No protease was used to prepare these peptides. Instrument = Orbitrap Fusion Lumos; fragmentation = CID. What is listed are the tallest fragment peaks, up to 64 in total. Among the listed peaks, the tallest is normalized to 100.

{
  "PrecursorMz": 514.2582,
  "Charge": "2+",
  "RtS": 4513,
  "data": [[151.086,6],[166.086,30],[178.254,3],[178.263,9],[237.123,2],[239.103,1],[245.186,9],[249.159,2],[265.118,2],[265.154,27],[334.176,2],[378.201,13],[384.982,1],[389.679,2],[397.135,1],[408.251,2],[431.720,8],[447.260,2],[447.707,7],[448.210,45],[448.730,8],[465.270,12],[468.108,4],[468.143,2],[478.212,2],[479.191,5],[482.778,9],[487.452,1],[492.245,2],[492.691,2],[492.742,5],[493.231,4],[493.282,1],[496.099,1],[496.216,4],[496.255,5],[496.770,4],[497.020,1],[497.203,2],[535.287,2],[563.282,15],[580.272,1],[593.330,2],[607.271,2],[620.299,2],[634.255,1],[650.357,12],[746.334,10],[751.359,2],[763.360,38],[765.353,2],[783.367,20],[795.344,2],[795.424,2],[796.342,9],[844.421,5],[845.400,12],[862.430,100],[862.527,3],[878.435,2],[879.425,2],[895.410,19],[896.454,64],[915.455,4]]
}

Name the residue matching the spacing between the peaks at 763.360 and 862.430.
The gap is 99.070, which matches valine (V), residue mass 99.068.

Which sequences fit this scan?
{"TYLDNGVVF": "99%"}

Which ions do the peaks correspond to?
  166.086 y1
  237.123 a2
  265.118 b2
  265.154 y2
  378.201 b3
  493.231 b4
  535.287 y5
  607.271 b5
  746.334 b7-NH3
  763.360 b7
  844.421 b8-H2O
  845.400 b8-NH3
  862.430 b8

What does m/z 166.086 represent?
m/z 166.086 is y1: the last residue (F), charge 1+.